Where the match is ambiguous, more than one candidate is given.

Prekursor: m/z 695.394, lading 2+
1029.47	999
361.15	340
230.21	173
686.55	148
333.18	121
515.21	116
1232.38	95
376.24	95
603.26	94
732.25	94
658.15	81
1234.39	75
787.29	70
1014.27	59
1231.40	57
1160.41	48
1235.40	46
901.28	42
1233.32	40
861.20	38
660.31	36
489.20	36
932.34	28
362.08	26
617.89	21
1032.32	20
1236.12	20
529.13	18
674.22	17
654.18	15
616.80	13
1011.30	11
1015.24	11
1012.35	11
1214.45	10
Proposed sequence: (tmt)-MPAEENLK(tmt), 99%
Modifications: a TMT 6/10/11-plex tag on the N-terminus and a TMT 6/10/11-plex tag on K8
Formula: C55[13C]8H106N12[15N]2O18S
Backbone bonds with an ion: 7 of 7
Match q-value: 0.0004
Protein: Synaptosomal-associated protein 47 (Snap47, Q8R570)
Residues: 186-193
Order taken from the database: none
Peak labels: 333.18 = a_1, 361.15 = b_1, 362.08 = b_1 13C, 376.24 = y_1, 489.20 = y_2, 515.21 = y_7++, 529.13 = b_3, 603.26 = y_3, 658.15 = b_4, 686.55 = parent-H2O++, 732.25 = y_4, 787.29 = b_5, 861.20 = y_5, 901.28 = b_6, 932.34 = y_6, 1014.27 = b_7, 1015.24 = b_7 13C, 1029.47 = y_7

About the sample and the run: The sample comes from Mus musculus. For digestion, trypsin was used. The data were collected using CID fragmentation. Fragments were measured at unit resolution, so match them within 0.5 m/z.